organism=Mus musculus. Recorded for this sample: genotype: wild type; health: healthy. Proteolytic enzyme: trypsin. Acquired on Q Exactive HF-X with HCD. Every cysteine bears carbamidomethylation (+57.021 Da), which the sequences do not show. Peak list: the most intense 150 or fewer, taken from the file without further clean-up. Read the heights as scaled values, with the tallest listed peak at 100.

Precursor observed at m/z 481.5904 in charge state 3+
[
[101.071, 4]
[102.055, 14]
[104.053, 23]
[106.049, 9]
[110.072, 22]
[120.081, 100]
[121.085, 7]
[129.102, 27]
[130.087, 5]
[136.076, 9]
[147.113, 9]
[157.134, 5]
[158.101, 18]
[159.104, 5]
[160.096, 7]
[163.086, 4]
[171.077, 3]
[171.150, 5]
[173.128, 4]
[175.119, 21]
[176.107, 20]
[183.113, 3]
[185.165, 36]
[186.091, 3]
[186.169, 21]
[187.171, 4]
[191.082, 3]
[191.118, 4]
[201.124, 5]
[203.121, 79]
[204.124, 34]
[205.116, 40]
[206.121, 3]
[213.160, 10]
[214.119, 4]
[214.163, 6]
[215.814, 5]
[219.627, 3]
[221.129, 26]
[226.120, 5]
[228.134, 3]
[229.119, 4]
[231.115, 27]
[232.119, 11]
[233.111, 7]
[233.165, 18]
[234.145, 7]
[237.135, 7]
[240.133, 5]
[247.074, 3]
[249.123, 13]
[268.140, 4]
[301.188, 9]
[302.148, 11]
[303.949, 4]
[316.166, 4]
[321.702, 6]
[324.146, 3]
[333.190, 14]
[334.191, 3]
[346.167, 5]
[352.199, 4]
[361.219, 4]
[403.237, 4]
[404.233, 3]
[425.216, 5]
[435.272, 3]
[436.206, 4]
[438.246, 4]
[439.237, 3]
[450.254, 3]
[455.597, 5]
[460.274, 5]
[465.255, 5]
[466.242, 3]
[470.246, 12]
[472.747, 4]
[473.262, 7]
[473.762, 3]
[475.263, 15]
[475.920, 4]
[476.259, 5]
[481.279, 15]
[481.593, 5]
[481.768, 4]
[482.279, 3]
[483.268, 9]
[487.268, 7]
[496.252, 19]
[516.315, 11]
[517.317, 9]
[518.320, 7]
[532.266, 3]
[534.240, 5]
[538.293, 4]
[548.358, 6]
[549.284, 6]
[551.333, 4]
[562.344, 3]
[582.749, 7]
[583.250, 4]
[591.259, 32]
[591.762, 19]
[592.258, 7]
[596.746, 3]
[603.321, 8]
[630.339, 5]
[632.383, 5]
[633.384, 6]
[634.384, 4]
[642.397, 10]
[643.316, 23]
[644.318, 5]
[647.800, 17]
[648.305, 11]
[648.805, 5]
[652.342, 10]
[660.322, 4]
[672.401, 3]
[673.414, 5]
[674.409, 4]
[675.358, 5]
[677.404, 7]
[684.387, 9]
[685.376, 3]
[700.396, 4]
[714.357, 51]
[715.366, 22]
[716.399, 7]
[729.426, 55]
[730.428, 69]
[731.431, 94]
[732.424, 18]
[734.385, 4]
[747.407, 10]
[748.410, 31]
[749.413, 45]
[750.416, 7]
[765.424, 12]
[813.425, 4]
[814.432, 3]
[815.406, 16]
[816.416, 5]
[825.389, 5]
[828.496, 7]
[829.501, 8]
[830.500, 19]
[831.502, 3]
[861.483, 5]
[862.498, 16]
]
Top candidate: QRPTFETLHWK - 90%
Calculated mass: 1441.7466 Da; Mass error: +1.9 ppm; Share of listed intensity explained: 16%; Bonds covered: 6 of 10; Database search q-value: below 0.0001; Protein's organism: Mus musculus; Precursor neutral mass: 1441.749 Da
Matched peaks:
- a1, 101.071
- imm. E, 102.055
- imm. H, 110.072
- imm. F, 120.081
- imm. F+i, 121.085
- y1-H2O, 129.102
- y1-NH3, 130.087
- y1, 147.113
- b2-NH3, 268.140
- y2-NH3, 316.166
- y2, 333.190
- y2+i, 334.191
- b4-H2O, 465.255
- b4-NH3, 466.242
- y3, 470.246
- precursor-NH3^3, 475.920
- precursor-NH3^3+i, 476.259
- precursor^3, 481.593
- b4, 483.268
- b8^2, 487.268
- b5, 630.339
- y5, 684.387
- y6, 813.425
- y6+i, 814.432
Apparently also in the isolation window: FTAFYASR/2 at m/z 481.74, with y1 175.119, b2 249.123, y4 496.252, y5 643.316, y6 714.357, y7 815.406